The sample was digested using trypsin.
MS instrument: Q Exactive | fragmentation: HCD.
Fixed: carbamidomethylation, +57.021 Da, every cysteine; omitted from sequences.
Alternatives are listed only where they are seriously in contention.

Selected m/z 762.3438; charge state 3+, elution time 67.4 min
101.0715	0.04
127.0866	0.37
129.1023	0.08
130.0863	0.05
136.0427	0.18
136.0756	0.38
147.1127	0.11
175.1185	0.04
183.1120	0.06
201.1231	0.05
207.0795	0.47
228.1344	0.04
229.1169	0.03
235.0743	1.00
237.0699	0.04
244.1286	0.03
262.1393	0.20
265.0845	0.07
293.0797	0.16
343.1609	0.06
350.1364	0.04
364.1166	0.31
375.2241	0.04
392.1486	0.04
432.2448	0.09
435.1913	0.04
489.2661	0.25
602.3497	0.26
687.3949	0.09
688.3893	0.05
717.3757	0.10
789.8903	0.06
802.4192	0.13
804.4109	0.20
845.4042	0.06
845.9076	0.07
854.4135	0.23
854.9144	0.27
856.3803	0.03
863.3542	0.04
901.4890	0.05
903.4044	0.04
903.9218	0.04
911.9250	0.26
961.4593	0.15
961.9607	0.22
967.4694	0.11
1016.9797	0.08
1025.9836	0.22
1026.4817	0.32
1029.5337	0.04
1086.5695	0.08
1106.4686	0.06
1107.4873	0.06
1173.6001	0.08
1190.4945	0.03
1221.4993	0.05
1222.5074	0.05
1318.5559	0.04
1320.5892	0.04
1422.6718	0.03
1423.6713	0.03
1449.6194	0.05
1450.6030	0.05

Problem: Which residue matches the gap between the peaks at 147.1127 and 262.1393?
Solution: The spacing comes out at 115.0266. That corresponds to aspartate (D), residue mass 115.0269.

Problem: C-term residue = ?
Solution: Lysine [K].

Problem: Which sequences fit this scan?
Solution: AM[Dioxidation]EVDERPTEQYSDIGGLDK
ID confidence: fairly confident

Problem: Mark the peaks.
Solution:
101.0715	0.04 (immonium Q)
127.0866	0.37 (unassigned)
129.1023	0.08 (y1-H2O)
130.0863	0.05 (y1-NH3)
136.0427	0.18 (unassigned)
136.0756	0.38 (immonium Y)
147.1127	0.11 (y1)
175.1185	0.04 (unassigned)
183.1120	0.06 (unassigned)
201.1231	0.05 (internal EV-CO)
207.0795	0.47 (a2)
228.1344	0.04 (internal IGG)
229.1169	0.03 (internal EV)
235.0743	1.00 (b2)
237.0699	0.04 (unassigned)
244.1286	0.03 (y2-H2O)
262.1393	0.20 (y2)
265.0845	0.07 (internal M[Dioxidation]E-CO)
293.0797	0.16 (internal M[Dioxidation]E)
343.1609	0.06 (internal DIGG)
350.1364	0.04 (unassigned)
364.1166	0.31 (b3)
375.2241	0.04 (y3)
392.1486	0.04 (internal M[Dioxidation]EV)
432.2448	0.09 (y4)
435.1913	0.04 (unassigned)
489.2661	0.25 (y5)
602.3497	0.26 (y6)
687.3949	0.09 (unassigned)
688.3893	0.05 (unassigned)
717.3757	0.10 (y7)
789.8903	0.06 (y14(2+))
802.4192	0.13 (unassigned)
804.4109	0.20 (y8)
845.4042	0.06 (y15-H2O(2+))
845.9076	0.07 (y15-H2O(2+) iso1)
854.4135	0.23 (y15(2+))
854.9144	0.27 (y15(2+) iso1)
856.3803	0.03 (unassigned)
863.3542	0.04 (b7)
901.4890	0.05 (unassigned)
903.4044	0.04 (y16-NH3(2+))
903.9218	0.04 (unassigned)
911.9250	0.26 (y16(2+))
961.4593	0.15 (y17(2+))
961.9607	0.22 (y17(2+) iso1)
967.4694	0.11 (y9)
1016.9797	0.08 (y18-H2O(2+))
1025.9836	0.22 (y18(2+))
1026.4817	0.32 (y18(2+) iso1)
1029.5337	0.04 (unassigned)
1086.5695	0.08 (unassigned)
1106.4686	0.06 (unassigned)
1107.4873	0.06 (y19(2+))
1173.6001	0.08 (unassigned)
1190.4945	0.03 (b10)
1221.4993	0.05 (unassigned)
1222.5074	0.05 (unassigned)
1318.5559	0.04 (b11)
1320.5892	0.04 (unassigned)
1422.6718	0.03 (y13)
1423.6713	0.03 (y13 iso1)
1449.6194	0.05 (unassigned)
1450.6030	0.05 (unassigned)

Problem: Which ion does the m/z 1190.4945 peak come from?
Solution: The peak at m/z 1190.4945 is b10: the first 10 residues (AMEVDERPTE), charge 1+.